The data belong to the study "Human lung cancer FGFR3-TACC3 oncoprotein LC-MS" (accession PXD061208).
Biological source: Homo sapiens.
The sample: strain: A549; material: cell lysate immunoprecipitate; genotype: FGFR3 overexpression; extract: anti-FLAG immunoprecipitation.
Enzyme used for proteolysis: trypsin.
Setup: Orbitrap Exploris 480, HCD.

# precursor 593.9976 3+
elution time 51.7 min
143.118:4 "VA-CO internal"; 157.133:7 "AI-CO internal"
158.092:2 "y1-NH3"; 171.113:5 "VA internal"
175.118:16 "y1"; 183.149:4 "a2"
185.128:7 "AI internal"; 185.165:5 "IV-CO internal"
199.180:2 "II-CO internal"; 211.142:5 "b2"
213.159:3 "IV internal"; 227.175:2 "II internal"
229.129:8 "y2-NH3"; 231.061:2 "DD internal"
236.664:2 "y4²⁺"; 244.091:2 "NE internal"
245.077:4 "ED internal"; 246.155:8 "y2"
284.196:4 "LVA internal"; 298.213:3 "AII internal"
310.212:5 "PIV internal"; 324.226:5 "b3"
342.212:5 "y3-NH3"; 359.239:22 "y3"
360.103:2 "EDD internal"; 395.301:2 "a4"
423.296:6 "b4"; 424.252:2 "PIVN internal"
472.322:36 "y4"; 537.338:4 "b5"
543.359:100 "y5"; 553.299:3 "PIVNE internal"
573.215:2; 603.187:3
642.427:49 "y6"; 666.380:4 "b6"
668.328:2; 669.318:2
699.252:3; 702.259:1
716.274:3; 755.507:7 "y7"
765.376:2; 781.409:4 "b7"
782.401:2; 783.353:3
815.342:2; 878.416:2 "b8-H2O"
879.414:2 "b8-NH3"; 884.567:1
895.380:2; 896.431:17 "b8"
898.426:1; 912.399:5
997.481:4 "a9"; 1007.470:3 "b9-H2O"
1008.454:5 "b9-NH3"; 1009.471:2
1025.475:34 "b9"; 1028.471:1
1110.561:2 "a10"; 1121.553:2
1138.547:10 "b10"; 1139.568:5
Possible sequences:
- LPIVNEDDELVAIIAR [99%]
Elemental formula: C79H134N20O26
Error: -3.8 ppm
Organism: Homo sapiens
Observed mass: 1778.971 Da
Order not fixed by the main ion series: L1-P2